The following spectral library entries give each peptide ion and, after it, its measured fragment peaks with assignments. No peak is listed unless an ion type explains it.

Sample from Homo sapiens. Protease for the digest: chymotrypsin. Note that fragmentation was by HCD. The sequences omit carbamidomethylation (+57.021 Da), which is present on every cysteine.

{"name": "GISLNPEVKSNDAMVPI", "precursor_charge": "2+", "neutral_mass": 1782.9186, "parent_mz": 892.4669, "mz": [229.1552, 1555.7816, 1456.7129, 810.4380, 328.2241, 1325.6719, 485.2734, 1299.6635, 1538.7616, 315.1672, 663.3405, 258.1454, 353.2194, 1527.7869, 201.1238, 326.1720, 227.1031, 1537.7711, 240.1349, 1254.6346, 728.8609, 793.4133, 938.5333, 197.1289, 467.2626, 468.2471, 454.2678, 171.1132, 1439.6920, 792.4269, 457.2782, 1025.5654, 228.1348, 173.1288, 1139.6083, 1308.6528, 371.2299], "intensity": [100, 26, 8, 5, 5, 4, 4, 4, 4, 4, 3, 3, 3, 3, 3, 2, 2, 2, 2, 2, 2, 2, 2, 2, 2, 2, 2, 2, 1, 1, 1, 1, 1, 1, 1, 1, 1], "label": ["y2", "b15", "b14", "b8", "y3", "b13", "b5", "y12", "b15-NH3", "int(SLN)", "b13 2+", "b3", "b4-H2O", "a15", "int(IS)", "int(PEV)", "int(PE)", "b15-H2O", "b3-H2O", "b12", "b14 2+", "b8-NH3", "b9", "int(VP)", "b5-H2O", "b5-NH3", "int(PEVK)", "b2", "b14-NH3", "b8-H2O", "a5", "b10", "int(LN)", "int(IS-CO)", "b11", "b13-NH3", "b4"]}
Conf.: 99%

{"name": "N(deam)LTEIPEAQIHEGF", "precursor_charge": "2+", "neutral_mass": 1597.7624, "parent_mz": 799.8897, "mz": [1027.4877, 441.1997, 459.2103, 312.1564, 489.2111, 231.0982, 229.1189, 676.3435, 330.1671, 201.1239, 1140.5719, 514.2479, 213.0875, 539.2844, 554.2840, 344.1828, 602.2953, 572.2946, 426.1999, 544.2997, 1009.4770, 267.1095, 1269.6151, 431.2153, 730.3542, 930.4346, 326.1722, 215.1396, 203.1031, 298.1407, 1370.6626, 570.7897, 227.1032, 251.1510, 197.1289, 166.0867, 380.1939], "intensity": [100, 44, 29, 22, 22, 16, 16, 13, 13, 12, 9, 7, 7, 7, 7, 6, 6, 6, 6, 5, 5, 3, 3, 3, 3, 3, 2, 2, 2, 2, 2, 2, 2, 2, 1, 1, 1], "label": ["y9", "b4-H2O", "b4", "b3-H2O", "y4", "int(TE)", "b2", "int(PEAQIH)", "b3", "a2", "y10", "y9 2+", "int(TE-H2O)", "int(PEAQI)", "b5-H2O", "int(LTE)", "y5", "b5", "int(PEAQ)", "a5", "y9-H2O", "int(HE)", "y11", "a4", "y6", "y8", "int(LTE-H2O)", "int(LT)", "int(TE-CO)", "int(PEA)", "y12", "y10 2+", "int(PE)", "int(IH)", "int(LT-H2O)", "y1", "int(IHE)"]}
Conf.: 99%

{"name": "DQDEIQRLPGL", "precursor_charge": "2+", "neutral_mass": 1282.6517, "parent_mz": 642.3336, "mz": [286.1771, 998.4928, 1040.5764, 683.4222, 796.5064, 244.0936, 885.4085, 555.3632, 970.4977, 925.5494, 488.1642, 359.1210, 155.0820, 227.0670, 443.2085, 342.0945, 471.1375, 245.0776, 399.2615, 226.0829, 666.3967, 907.5388, 601.2487, 460.1692, 216.0986, 981.4717, 358.1621, 434.6956], "intensity": [100, 69, 55, 51, 37, 34, 34, 30, 29, 23, 20, 19, 15, 13, 10, 8, 7, 7, 7, 6, 4, 4, 4, 4, 3, 3, 3, 3], "label": ["y3", "b8", "y9", "y6", "y7", "b2", "b7", "y5", "a8", "y8", "b4", "b3", "int(PG)", "b2-NH3", "b7 2+", "b3-NH3", "b4-NH3", "int(DE)", "y4", "b2-H2O", "y6-NH3", "y8-H2O", "b5", "a4", "a2", "b8-NH3", "int(DEI)", "b7-NH3 2+"]}
Conf.: 99%